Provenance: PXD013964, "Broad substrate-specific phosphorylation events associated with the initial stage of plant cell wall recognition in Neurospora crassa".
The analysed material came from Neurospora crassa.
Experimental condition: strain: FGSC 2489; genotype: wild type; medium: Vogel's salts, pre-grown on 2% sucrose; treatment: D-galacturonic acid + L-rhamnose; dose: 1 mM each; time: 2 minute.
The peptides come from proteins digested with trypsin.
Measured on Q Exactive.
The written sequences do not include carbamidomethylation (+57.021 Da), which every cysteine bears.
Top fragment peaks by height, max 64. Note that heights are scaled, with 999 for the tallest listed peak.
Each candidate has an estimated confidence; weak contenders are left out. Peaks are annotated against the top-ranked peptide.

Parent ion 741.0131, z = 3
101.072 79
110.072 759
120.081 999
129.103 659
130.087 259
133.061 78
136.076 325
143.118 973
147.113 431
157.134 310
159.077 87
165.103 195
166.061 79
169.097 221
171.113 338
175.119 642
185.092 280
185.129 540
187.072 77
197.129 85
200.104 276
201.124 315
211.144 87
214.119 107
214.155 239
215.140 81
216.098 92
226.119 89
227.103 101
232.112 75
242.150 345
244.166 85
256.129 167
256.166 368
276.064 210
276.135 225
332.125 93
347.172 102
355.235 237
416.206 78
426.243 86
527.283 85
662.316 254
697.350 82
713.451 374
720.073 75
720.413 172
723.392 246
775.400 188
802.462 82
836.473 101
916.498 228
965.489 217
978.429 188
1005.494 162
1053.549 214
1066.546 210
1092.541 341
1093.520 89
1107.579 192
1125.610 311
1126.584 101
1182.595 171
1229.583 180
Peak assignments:
175.119	y1
662.316	y6
775.400	y7
1005.494	y9
1092.541	y10
1229.583	y11
171.113	b2
143.118	a2
101.072	imm. Q
110.072	imm. H
120.081	imm. F
Putative peptide: AVDCFQSALHSTELGTSNQR
P(correct): 90%
Modifications: only the fixed ones
Calculated monoisotopic mass: 2220.0229 Da
Bond coverage: 7 of 19
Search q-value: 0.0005
From protein: Peroxisomal targeting signal receptor (pex5, Q7SH09)
Residues: 477-496
Residues whose order the peaks leave open: A1-V2, D3-L9, T12-E13, G15-Q19